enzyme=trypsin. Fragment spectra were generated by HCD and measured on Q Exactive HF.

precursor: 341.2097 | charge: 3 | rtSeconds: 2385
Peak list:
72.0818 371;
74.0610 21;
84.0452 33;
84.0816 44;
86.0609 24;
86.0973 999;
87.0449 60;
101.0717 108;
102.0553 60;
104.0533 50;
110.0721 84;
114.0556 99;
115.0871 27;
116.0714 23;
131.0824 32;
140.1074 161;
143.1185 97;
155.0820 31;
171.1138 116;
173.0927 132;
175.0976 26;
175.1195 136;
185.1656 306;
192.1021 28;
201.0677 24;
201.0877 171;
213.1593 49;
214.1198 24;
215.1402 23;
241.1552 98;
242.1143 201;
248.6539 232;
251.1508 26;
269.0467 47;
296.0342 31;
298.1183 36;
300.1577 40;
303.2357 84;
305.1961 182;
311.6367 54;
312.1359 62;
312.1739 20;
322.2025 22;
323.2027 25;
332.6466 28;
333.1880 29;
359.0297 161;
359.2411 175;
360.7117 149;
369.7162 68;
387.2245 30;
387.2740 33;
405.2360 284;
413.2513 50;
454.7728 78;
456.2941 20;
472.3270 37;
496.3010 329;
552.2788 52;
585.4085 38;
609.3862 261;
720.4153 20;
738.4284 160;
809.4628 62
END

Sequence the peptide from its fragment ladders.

Neutral precursor mass: 1020.607 Da, from m/z 341.2097 at charge 3+.

y series | from C-terminus | start H2O + H+ (19.018):
y1 175.1195: +156.1017 = R
y? 359.2411: +184.1216 = a gap (could be A + L/I, in either order)
y? 496.3010: +137.0599 = H
y? 609.3862: +113.0852 = L/I
y? 738.4284: +129.0422 = E
y? 809.4628: +71.0344 = A
MH+ minus the last y ion: 212.15 = a gap (could be L/I + V, in either order)

These singly charged ions give only part of the sequence: [gap 212.15]AELH[gap 184.1216]R. L = Leu or Ile.

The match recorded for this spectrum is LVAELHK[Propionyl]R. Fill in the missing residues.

212.15 Da is LV, whose residues add up to 212.152.
184.1216 Da is K[Propionyl], whose residues add up to 184.121.
The whole peptide comes to 1020.608 Da, against 1020.607 measured.

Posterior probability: 90%
Fragment annotation: Imm-V 72.0818, Imm-E-H2O 84.0452, Imm-L/I 86.0973, Imm-E 102.0553, Imm-H 110.0721, VA-CO internal 143.1185, VA internal 171.1138, AE-CO internal 173.0927, y1 175.1195, a2 185.1656, AE internal 201.0877, b2 213.1593, y3(2+) 248.6539, LH internal 251.1508, VAE internal 300.1577, y4(2+) 305.1961, y2 359.2411, y5-H2O(2+) 360.7117, y5(2+) 369.7162, y6(2+) 405.2360, y7(2+) 454.7728, y3 496.3010, y4 609.3862, y5-H2O 720.4153, y5 738.4284, y6 809.4628